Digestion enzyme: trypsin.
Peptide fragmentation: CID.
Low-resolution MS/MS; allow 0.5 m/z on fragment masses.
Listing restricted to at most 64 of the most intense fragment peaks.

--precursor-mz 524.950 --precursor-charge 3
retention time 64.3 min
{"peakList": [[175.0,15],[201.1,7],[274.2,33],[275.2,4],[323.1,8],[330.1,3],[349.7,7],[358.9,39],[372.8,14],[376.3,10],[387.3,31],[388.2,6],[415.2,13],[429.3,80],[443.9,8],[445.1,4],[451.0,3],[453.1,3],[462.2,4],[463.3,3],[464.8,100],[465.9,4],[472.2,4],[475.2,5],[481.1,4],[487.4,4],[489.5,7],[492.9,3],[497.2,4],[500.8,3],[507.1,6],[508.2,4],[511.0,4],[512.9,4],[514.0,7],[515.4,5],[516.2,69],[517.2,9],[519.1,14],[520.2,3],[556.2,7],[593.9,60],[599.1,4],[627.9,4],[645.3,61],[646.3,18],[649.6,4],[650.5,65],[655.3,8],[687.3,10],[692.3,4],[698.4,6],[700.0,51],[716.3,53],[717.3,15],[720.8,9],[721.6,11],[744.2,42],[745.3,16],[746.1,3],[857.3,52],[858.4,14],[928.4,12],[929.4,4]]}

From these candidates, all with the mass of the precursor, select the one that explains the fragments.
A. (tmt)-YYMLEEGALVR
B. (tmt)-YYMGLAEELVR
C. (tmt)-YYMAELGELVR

B, peptide (tmt)-YYMGLAEELVR.

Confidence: 99%
Labelled peaks: 175.0 [y1]; 274.2 [y2]; 323.1 [y5++]; 358.9 [y6++]; 372.8 [b4++]; 387.3 [y3]; 388.2 [y3 isotope]; 415.2 [y7++]; 429.3 [b5++]; 443.9 [y8++]; 464.8 [b6++]; 516.2 [y4]; 517.2 [y4 isotope]; 519.1 [prec-H2O+++]; 556.2 [b2]; 593.9 [b8++]; 645.3 [y5]; 646.3 [y5 isotope]; 650.5 [b9++]; 687.3 [b3]; 700.0 [b10++]; 716.3 [y6]; 717.3 [y6 isotope]; 744.2 [b4]; 745.3 [b4 isotope]; 857.3 [b5]; 858.4 [b5 isotope]; 928.4 [b6]; 929.4 [b6 isotope]